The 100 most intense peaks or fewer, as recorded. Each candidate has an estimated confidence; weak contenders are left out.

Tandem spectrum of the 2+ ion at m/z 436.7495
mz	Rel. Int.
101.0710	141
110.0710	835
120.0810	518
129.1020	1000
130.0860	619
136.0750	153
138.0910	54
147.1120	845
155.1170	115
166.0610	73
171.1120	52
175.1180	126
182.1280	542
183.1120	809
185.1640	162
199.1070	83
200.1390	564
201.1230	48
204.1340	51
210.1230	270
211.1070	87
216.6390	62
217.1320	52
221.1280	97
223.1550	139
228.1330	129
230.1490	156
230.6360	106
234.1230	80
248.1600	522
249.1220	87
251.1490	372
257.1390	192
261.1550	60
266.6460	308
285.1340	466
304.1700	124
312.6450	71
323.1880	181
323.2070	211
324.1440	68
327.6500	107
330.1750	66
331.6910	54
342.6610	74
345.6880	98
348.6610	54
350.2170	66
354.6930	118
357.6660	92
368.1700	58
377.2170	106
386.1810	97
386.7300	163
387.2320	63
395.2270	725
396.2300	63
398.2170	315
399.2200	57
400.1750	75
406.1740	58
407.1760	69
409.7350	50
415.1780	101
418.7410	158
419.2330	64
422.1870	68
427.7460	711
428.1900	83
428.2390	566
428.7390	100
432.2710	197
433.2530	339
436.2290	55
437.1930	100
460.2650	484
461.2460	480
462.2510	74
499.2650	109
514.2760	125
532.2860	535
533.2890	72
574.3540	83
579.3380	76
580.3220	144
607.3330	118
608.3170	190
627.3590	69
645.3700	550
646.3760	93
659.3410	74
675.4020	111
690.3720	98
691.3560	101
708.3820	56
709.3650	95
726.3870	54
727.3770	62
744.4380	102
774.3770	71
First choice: QVLHFTK, 99%
Modifications: none
Elemental formula: C41H65N11O10
Matched intensity: 71%
Peptide ends: one end was not made by the enzyme
Order not shown by the fragments: none
Assignments:
m/z 101.0710: a1
m/z 110.0710: immonium H
m/z 120.0810: immonium F
m/z 129.1020: y1-H2O
m/z 130.0860: y1-NH3
m/z 147.1120: y1
m/z 200.1390: a2
m/z 210.1230: b2-H2O
m/z 211.1070: b2-NH3
m/z 221.1280: int FT-CO
m/z 223.1550: int LH-CO
m/z 228.1330: b2
m/z 230.1490: y2-H2O
m/z 230.6360: b4-H2O++
m/z 248.1600: y2
m/z 249.1220: int FT
m/z 251.1490: int LH
m/z 257.1390: int HF-CO
m/z 266.6460: y4++
m/z 285.1340: int HF
m/z 304.1700: b5-H2O++
m/z 323.1880: y5++
m/z 323.2070: b3-H2O
m/z 350.2170: int VLH
m/z 354.6930: b6-H2O++
m/z 368.1700: int HFT-H2O
m/z 377.2170: y3-H2O
m/z 386.1810: int HFT
m/z 395.2270: y3
m/z 396.2300: y3 13C
m/z 398.2170: int LHF
m/z 399.2200: int LHF 13C
m/z 427.7460: parent-H2O++
m/z 428.2390: parent-NH3++
m/z 428.7390: parent-NH3++ 13C
m/z 460.2650: b4-H2O
m/z 461.2460: b4-NH3
m/z 462.2510: b4-NH3 13C
m/z 499.2650: int LHFT
m/z 514.2760: y4-H2O
m/z 532.2860: y4
m/z 533.2890: y4 13C
m/z 607.3330: b5-H2O
m/z 608.3170: b5-NH3
m/z 627.3590: y5-H2O
m/z 645.3700: y5
m/z 646.3760: y5 13C
m/z 708.3820: b6-H2O
m/z 709.3650: b6-NH3
m/z 726.3870: b6
m/z 744.4380: y6

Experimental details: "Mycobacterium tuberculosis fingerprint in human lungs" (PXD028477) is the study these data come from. Species listed for the study: Homo sapiens and Mycobacterium tuberculosis H37Rv. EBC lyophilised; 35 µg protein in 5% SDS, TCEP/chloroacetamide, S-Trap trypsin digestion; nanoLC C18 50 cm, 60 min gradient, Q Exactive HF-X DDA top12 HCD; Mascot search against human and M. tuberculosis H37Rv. The sample: material: exhaled breath condensate; extract: total protein, trypsin digest. enzyme=trypsin. Spectra from Q Exactive HF-X.